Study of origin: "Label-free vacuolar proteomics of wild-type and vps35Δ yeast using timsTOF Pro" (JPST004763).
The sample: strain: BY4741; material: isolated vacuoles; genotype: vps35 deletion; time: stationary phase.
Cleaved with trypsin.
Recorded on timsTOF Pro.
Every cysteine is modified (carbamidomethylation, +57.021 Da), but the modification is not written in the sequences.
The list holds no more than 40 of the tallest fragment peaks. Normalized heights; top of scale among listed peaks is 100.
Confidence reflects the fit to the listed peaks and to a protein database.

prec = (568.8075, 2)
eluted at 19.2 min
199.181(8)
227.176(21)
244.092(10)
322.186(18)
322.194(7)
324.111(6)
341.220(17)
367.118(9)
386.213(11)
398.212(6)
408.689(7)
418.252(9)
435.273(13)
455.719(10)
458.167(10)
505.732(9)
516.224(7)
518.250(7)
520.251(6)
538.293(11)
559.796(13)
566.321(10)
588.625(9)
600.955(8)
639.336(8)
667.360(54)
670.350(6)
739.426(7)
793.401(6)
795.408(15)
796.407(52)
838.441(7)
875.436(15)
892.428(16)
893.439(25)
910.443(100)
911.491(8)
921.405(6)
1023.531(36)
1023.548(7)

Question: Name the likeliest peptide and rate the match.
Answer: LINETMLFR
Match probability: 99%

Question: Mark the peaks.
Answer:
| m/z | ion |
|---|---|
| 322.186 | y2 |
| 435.273 | y3 |
| 566.321 | y4 |
| 667.360 | y5 |
| 796.407 | y6 |
| 910.443 | y7 |
| 455.719 | y7^2 |
| 1023.531 | y8 |
| 227.176 | b2 |
| 341.220 | b3 |
| 418.252 | y3-17 |
| 892.428 | y7-18 |
| 199.181 | a2 |
| 559.796 | prec-18^2 |
| 244.092 | internal-NE |